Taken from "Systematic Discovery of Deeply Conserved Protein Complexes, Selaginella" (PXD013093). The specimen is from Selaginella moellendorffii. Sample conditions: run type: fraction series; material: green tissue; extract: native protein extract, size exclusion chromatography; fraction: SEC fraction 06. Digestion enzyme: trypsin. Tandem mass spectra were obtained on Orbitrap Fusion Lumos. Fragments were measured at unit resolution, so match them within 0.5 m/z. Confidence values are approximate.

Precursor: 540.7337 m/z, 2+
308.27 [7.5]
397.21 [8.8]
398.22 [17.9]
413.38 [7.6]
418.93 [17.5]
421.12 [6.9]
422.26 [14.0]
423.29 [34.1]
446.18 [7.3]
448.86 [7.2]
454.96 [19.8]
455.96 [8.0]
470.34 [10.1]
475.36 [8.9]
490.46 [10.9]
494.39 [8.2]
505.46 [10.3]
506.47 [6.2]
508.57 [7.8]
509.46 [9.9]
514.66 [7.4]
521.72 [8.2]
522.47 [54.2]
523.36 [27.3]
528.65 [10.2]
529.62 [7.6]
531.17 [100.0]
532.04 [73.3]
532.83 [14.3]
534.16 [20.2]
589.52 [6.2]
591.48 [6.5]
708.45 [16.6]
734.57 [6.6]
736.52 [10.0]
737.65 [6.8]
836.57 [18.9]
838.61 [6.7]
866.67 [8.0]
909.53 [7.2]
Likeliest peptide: DEQW[Dioxidation]SVER
Estimated confidence: 35%
Fragment assignments:
ion	m/z
y6²⁺	418.93
y4	490.46
b4	591.48
y5	708.45
y6	836.57